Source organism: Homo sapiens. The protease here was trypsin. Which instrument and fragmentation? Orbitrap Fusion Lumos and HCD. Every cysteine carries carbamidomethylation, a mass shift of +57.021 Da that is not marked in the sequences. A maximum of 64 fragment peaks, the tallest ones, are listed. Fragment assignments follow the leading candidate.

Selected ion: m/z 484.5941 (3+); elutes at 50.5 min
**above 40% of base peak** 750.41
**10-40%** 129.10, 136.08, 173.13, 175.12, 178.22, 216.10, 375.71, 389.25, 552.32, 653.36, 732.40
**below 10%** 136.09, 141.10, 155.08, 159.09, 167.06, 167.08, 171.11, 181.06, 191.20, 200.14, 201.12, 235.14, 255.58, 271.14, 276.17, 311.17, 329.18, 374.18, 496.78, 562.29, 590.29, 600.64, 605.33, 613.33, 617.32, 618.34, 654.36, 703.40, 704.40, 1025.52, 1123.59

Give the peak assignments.
136.08 is imm(Y), 173.13 is a2, 175.12 is y1, 201.12 is b2, 216.10 is int. SQ, 276.17 is y2, 311.17 is b3-H2O, 329.18 is b3, 374.18 is int. MK(gg), 375.71 is y6++, 389.25 is y3, 496.78 is y7++, 552.32 is y4, 617.32 is y9-H2O++, 653.36 is y5, 732.40 is y6-H2O, 750.41 is y6, 1123.59 is y8

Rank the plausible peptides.
LSQMK(gg)PTYLTR (high)

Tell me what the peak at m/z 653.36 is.
The peak at m/z 653.36 is y5: the last 5 residues (TYLTR), charge 1+.

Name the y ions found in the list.
y1, y2, y3, y4, y5, y6, y7 and y8.

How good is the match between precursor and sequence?
Referenced to the computed m/z of 484.5940, the error is +0.2 ppm.